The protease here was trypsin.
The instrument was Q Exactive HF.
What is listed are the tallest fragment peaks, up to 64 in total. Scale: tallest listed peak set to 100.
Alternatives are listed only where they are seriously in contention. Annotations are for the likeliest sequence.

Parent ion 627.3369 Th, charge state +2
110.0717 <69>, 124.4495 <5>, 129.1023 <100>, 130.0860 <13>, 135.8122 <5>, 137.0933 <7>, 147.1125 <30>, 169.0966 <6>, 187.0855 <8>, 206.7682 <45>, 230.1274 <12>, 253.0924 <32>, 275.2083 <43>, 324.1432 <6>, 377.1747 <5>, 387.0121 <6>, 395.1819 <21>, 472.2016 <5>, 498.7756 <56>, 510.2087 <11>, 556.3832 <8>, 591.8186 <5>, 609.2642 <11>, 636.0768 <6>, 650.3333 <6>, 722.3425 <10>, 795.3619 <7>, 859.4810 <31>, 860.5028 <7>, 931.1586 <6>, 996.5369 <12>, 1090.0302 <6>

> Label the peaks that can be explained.
147.1125 y1+ +K
275.2083 y2+ +K
556.3832 y5+ +PAI
859.4810 y8+ +DTS
996.5369 y9+ +H
498.7756 y9++
591.8186 y10++ +W
395.1819 b3+ +AWH
510.2087 b4+ +D
129.1023 y1-H2O+
130.0860 y1-NH3+
377.1747 b3-H2O+
230.1274 a2+
169.0966 int(PA)
253.0924 int(HD)
324.1432 int(WH)
110.0717 imm(H)

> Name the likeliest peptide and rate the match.
1) AWHDTSPAIKK | 99%

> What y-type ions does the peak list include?
y1, y2, y5, y8, y9 and y10.

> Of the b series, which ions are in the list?
b3 and b4.